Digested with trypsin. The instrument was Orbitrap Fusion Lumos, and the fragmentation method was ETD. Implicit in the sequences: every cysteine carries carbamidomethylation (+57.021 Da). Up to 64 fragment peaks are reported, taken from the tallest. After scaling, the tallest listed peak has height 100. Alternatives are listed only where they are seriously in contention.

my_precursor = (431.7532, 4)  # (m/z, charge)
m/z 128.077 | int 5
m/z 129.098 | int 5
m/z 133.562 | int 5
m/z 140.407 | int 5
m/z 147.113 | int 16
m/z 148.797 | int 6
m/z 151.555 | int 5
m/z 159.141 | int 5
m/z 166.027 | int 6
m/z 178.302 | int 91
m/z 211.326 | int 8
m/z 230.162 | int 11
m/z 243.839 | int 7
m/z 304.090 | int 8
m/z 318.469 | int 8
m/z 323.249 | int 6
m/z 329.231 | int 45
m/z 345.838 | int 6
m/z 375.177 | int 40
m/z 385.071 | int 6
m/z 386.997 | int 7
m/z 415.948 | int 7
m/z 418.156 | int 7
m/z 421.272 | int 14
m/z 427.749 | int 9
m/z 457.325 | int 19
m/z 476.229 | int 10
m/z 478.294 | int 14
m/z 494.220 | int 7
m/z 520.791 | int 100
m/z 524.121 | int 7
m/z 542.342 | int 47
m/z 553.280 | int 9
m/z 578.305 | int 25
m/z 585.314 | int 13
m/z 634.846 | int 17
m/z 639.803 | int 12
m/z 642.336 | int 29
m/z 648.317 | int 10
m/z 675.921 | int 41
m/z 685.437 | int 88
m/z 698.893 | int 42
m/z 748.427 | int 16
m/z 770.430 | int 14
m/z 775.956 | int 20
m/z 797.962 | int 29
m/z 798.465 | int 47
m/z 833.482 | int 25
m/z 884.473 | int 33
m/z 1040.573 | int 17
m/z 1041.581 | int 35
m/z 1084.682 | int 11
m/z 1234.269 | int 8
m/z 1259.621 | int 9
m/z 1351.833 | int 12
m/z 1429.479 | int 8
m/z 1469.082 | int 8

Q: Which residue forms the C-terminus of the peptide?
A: Lysine, K.

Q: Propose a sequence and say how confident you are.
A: HGYIPGKNRDLKVVK
Conf.: firm, 99%

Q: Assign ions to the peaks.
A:
- 147.113: y1
- 230.162: z2
- 329.231: z3
- 457.325: z4
- 685.437: z6
- 421.272: z7++
- 478.294: z8++
- 542.342: z9++
- 675.921: z12++
- 375.177: c3
- 585.314: c5
- 642.336: c6
- 770.430: c7
- 884.473: c8
- 1040.573: c9
- 520.791: c9++
- 578.305: c10++
- 634.846: c11++
- 698.893: c12++
- 748.427: c13++
- 797.962: c14++
- 1084.682: z9+H
- 1351.833: z12+H
- 798.465: c14++ iso1

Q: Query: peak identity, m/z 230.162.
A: The m/z 230.162 peak is z2, meaning the last 2 residues (VK), charge 1+.